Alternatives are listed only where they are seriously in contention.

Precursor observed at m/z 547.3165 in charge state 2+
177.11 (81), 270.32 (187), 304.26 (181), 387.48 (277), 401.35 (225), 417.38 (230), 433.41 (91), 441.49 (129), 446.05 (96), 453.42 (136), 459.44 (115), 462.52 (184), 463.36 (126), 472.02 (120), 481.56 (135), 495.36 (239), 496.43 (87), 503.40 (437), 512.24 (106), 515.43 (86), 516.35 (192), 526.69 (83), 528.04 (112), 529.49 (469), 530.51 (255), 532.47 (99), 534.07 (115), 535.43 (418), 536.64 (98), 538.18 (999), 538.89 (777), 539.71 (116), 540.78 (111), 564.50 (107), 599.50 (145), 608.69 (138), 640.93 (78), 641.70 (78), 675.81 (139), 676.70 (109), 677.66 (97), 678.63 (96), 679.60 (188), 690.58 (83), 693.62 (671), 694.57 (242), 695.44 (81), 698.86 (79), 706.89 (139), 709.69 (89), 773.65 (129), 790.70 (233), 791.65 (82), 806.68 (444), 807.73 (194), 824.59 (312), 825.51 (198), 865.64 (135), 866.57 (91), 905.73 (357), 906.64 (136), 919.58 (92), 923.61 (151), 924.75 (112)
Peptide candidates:
1. STVIYLLER	99%
Modifications: none | Mass error: +0.5 ppm | Explained intensity: 39% | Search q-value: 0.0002 | Precursor neutral mass: 1092.618 Da
Matched peaks: 304.26 y2; 417.38 y3; 530.51 y4; 693.62 y5; 806.68 y6; 905.73 y7; 453.42 y7^2; 401.35 b4; 564.50 b5; 790.70 b7; 919.58 b8; 270.32 b3-H2O; 538.18 precursor-H2O^2; 694.57 y5 iso1; 791.65 b7 iso1; 807.73 y6 iso1; 906.64 y7 iso1

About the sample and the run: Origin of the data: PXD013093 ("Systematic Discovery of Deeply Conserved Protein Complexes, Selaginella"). The sample was taken from Selaginella moellendorffii. Sample conditions: run type: fraction series; material: green tissue; extract: native protein extract, size exclusion chromatography; fraction: SEC fraction 05. Proteolysis was carried out with trypsin. Spectrometer: Orbitrap Fusion Lumos. Low-resolution MS/MS; allow 0.5 m/z on fragment masses.